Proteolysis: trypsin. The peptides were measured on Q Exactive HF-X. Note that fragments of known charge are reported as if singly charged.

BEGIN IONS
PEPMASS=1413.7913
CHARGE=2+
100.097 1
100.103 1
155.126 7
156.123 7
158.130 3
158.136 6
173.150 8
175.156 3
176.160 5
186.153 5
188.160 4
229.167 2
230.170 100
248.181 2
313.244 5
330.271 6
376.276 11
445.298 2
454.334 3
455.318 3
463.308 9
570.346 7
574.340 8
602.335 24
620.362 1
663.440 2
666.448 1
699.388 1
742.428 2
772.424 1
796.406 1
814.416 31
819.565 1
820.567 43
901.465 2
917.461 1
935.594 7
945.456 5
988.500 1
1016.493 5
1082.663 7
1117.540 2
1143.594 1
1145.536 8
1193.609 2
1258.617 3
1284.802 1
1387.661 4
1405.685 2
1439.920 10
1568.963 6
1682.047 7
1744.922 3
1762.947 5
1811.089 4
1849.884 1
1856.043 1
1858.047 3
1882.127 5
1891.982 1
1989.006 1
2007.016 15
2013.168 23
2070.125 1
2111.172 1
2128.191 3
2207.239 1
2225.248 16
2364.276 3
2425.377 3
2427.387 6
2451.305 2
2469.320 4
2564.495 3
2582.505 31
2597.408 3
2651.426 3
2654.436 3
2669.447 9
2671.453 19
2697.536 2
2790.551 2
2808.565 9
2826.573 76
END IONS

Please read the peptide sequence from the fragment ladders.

The precursor has m/z 1413.7913 and charge 2+, which gives a neutral mass of 2825.568 Da.

Beginning at water plus a proton (19.018), read the y ions from the C-terminus:
y1 376.276: +357.258 = K(+229.16)
y2 463.308: +87.032 = S
y3 820.567: +357.259 = K(+229.16)
y4 935.594: +115.027 = D
y5 1082.663: +147.069 = F
y6 1439.920: +357.257 = K(+229.16)
y7 1568.963: +129.043 = E
y8 1682.047: +113.084 = L/I
y9 1811.089: +129.042 = E
y10 1882.127: +71.038 = A
y11 2013.168: +131.041 = M
y12 2128.191: +115.023 = D
y13 2225.248: +97.057 = P
y14 2582.505: +357.257 = K(+229.16)
y15 2697.536: +115.031 = D
Going from the last y ion to the whole peptide (MH+): 129.04 = a mass that would fit E

Starting from a proton (1.007), the b series reads from the N-terminus:
b? 602.335: +601.328 = an unassigned stretch
b? 699.388: +97.053 = P
b? 814.416: +115.028 = D
b? 945.456: +131.040 = M
b? 1016.493: +71.037 = A
b? 1145.536: +129.043 = E
b? 1258.617: +113.081 = L/I
b? 1387.661: +129.044 = E
b? 1744.922: +357.261 = K(+229.16)
b? 1891.982: +147.060 = F
b? 2007.016: +115.034 = D
b? 2364.276: +357.260 = K(+229.16)
b? 2451.305: +87.029 = S
Delta mass, final b ion to full peptide (MH+ minus water): 357.26 = K(+229.16)

These singly charged ions give only part of the sequence: [gap 129.04]DK[TMT6plex]PDMAELEK[TMT6plex]FDK[TMT6plex]SK[TMT6plex]. Any L could be I.

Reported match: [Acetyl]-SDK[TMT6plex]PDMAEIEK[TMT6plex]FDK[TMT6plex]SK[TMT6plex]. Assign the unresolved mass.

Gap 129.04 -> [Acetyl]-S (129.043)
The whole peptide comes to 2825.566 Da, against 2825.568 measured.

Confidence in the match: confident, 99%
Fragment assignments:
230.170,tag ion
376.276,y1
445.298,y2-H2O
455.318,int. K[TMT6plex]P
463.308,y2
570.346,int. DK[TMT6plex]P
574.340,a3
602.335,b3
620.362,int. K[TMT6plex]FD
699.388,b4
796.406,b5-H2O
814.416,b5
820.567,y3
917.461,a6
935.594,y4
945.456,b6
988.500,a7
1016.493,b7
1082.663,y5
1117.540,a8
1145.536,b8
1258.617,b9
1387.661,b10
1439.920,y6
1568.963,y7
1682.047,y8
1744.922,b11
1811.089,y9
1882.127,y10
1891.982,b12
1989.006,b13-H2O
2007.016,b13
2013.168,y11
2111.172,y12-NH3
2128.191,y12
2207.239,y13-H2O
2225.248,y13
2364.276,b14
2451.305,b15
2564.495,y14-H2O
2582.505,y14
2697.536,y15
2826.573,parent